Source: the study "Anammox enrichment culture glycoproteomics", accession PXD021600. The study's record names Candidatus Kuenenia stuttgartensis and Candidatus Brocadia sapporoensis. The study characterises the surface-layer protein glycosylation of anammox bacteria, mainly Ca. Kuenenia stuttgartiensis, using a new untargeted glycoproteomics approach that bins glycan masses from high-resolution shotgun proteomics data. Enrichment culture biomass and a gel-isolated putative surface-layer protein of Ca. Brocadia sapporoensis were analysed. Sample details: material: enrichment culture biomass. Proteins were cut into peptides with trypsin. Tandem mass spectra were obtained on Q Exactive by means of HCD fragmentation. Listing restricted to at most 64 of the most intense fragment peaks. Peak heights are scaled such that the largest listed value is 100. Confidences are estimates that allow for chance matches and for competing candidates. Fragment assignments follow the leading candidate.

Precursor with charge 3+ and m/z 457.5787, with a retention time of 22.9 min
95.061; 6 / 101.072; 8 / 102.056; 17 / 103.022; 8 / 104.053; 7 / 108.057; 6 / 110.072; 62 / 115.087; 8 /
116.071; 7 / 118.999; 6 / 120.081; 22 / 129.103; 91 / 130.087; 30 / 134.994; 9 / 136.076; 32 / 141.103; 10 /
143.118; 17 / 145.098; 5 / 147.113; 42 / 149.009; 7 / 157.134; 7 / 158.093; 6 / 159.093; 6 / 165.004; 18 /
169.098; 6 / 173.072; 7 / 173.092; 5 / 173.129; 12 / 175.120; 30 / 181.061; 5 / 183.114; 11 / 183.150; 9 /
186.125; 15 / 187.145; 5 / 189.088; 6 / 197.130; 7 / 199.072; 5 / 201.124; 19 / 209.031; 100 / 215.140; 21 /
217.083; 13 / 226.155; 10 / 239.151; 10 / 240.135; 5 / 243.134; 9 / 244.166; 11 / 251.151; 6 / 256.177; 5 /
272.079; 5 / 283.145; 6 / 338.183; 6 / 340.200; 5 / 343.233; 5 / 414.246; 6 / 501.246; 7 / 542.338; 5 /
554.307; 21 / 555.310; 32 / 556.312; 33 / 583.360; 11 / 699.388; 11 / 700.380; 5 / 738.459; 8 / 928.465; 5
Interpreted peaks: y_1 147.113; y_2 244.166; y_5 583.360; y_8 928.465; b_2 243.134; y_1-H2O 129.103; y_1-NH3 130.087; y_2-H2O 226.155; y_3-H2O 340.200; a_2 215.140; immonium E 102.056
Peptide call: IEVTSEEPKNPK
Posterior probability: 90%
Modifications: none | Observed mass: 1369.714 Da